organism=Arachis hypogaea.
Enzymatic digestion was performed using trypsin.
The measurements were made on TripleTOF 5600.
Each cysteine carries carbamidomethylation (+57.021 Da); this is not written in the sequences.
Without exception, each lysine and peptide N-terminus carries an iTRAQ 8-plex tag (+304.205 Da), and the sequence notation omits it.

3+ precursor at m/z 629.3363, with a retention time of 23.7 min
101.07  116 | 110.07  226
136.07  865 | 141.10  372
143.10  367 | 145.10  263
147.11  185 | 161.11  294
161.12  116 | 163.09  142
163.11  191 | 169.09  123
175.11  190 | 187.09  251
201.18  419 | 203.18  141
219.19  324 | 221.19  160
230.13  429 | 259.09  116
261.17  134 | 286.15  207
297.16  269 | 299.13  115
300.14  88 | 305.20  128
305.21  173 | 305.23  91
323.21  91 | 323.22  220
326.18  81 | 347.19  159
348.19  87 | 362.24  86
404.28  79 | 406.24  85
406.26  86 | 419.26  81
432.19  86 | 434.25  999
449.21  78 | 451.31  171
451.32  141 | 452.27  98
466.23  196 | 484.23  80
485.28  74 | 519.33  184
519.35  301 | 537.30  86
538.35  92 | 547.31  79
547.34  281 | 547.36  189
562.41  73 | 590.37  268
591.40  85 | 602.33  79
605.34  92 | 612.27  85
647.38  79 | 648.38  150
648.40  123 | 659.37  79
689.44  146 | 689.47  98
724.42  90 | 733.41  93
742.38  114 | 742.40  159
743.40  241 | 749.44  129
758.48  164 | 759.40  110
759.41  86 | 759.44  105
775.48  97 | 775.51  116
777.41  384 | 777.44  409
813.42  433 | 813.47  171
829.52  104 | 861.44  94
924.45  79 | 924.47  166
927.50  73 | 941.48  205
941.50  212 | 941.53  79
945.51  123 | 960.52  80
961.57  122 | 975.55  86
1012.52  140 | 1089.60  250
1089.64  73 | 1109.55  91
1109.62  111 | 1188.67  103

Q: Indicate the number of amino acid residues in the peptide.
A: 13 residues in total.

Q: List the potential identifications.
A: ELTEPAQAIYYQR
Probability correct: 99%
Alternatives: none in contention

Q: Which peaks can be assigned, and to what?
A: 286.15 [y2-17] | 348.19 [AIY internal] | 406.26 [a1] | 434.25 [b1] | 449.21 [y3-17] | 466.23 [y3] | 519.35 [a2] | 547.34 [b2] | 612.27 [y4-17] | 648.40 [b3] | 742.38 [y5] | 759.41 [b4-18] | 777.44 [b4] | 813.42 [y6] | 924.45 [y7-17] | 927.50 [b6-18] | 941.48 [y7] | 945.51 [b6] | 1012.52 [y8] | 1109.55 [y9]